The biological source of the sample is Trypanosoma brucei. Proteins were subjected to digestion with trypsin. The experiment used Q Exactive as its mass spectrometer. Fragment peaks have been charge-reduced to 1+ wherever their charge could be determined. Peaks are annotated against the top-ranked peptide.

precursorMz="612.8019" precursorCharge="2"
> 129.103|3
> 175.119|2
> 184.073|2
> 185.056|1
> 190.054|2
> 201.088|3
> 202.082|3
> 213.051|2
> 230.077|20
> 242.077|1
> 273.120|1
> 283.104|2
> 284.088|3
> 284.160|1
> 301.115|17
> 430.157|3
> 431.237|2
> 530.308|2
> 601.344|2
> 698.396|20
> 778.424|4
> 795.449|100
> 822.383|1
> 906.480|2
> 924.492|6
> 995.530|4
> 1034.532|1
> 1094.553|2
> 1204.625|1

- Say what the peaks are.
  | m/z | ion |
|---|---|
| 175.119 | y1 |
| 431.237 | y3 |
| 530.308 | y4 |
| 601.344 | y5 |
| 698.396 | y6 |
| 795.449 | y7 |
| 924.492 | y8 |
| 995.530 | y9 |
| 230.077 | b2 |
| 301.115 | b3 |
| 430.157 | b4 |
| 778.424 | y7-NH3 |
| 906.480 | y8-H2O |
| 213.051 | b2-NH3 |
| 283.104 | b3-H2O |
| 284.088 | b3-NH3 |
| 202.082 | a2 |
| 273.120 | a3 |
| 201.088 | int(AE) |

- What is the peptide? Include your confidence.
  NDAEPPAVQQR, 0.99

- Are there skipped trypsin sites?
  No.

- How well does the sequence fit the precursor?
  The theoretical m/z is 612.8020, which gives an error of -0.2 ppm.

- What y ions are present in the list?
  y1, y3, y4, y5, y6, y7, y8 and y9.

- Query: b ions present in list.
  b2, b3 and b4.